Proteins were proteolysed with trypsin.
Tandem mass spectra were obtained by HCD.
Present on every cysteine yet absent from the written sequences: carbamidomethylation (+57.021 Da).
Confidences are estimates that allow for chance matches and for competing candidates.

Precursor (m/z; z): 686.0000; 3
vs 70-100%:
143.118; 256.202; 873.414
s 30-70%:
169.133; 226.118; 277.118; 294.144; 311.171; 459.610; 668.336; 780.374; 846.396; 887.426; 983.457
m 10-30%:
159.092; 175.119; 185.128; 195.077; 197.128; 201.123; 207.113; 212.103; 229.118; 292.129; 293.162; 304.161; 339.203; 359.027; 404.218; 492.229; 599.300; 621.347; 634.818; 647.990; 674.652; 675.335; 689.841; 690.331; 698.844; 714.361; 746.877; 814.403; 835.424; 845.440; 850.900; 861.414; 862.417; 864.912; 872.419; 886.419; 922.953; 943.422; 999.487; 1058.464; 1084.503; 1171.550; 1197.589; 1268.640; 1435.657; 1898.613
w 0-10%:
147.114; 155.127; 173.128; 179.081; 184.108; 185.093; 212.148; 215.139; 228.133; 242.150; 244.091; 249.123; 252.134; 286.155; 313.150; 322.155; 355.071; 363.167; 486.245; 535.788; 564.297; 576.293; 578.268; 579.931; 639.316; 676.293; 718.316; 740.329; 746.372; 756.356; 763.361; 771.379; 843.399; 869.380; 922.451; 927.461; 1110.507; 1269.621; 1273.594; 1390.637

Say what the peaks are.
{"175.119": "y1+", "304.161": "y2+", "676.293": "y5+", "846.396": "y7+", "983.457": "y8+", "492.229": "y8++", "1084.503": "y9+", "1197.589": "y10+", "599.300": "y10++", "1268.640": "y11+", "634.818": "y11++", "698.844": "y12++", "780.374": "y13++", "873.414": "y14++", "922.953": "y15++", "647.990": "y16+++", "212.103": "b2+", "311.171": "b3+", "689.841": "y12-H2O++", "690.331": "y12-NH3++", "771.379": "y13-H2O++", "864.912": "y14-NH3++", "195.077": "b2-NH3+", "293.162": "b3-H2O+", "294.144": "b3-NH3+", "184.108": "a2+", "363.167": "YQA internal", "159.092": "imm. W"}

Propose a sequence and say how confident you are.
1) NPVWYQALTHGLNEEQ[+0.9840]R (0.85)
2) NPVWYQALTHGLN[+0.9840]EEQR (0.10)
The site of the modification is ambiguous.